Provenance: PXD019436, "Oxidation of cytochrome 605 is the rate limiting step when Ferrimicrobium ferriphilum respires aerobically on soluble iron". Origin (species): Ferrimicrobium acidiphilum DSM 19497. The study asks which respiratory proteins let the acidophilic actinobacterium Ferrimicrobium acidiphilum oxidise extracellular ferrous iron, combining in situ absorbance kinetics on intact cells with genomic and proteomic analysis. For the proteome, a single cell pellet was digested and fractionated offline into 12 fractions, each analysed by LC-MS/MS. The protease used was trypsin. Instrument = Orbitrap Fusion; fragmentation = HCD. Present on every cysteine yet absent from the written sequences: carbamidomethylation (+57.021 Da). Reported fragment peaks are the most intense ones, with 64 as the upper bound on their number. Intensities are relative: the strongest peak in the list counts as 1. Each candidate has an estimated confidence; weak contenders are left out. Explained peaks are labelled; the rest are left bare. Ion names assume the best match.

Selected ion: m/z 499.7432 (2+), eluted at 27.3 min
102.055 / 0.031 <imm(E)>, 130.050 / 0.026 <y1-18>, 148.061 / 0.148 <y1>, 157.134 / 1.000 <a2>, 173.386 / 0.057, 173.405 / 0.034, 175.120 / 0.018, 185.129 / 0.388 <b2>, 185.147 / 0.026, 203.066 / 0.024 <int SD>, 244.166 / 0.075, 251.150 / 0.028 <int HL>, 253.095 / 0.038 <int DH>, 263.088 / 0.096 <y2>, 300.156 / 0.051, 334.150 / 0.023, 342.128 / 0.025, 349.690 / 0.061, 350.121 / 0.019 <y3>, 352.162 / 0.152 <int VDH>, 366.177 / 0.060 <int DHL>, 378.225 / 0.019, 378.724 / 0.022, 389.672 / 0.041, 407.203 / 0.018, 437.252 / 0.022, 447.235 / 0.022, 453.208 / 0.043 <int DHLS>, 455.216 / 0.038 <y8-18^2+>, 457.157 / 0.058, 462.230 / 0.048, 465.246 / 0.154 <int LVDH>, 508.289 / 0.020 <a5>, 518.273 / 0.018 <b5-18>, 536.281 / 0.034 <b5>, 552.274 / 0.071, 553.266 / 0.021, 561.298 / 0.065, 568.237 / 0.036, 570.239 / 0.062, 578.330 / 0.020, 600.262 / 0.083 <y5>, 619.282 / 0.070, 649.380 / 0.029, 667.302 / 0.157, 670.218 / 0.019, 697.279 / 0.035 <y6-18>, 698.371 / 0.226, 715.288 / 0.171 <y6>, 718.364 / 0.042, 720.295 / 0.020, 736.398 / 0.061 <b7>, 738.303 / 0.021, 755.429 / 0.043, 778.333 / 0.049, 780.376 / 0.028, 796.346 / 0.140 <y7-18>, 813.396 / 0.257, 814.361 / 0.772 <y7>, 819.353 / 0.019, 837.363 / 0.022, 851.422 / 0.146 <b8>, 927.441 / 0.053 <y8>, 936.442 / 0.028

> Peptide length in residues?
The peptide is 9 residues long.

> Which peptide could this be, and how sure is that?
ALVDHLSDE (99%)

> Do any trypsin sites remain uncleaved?
It has none.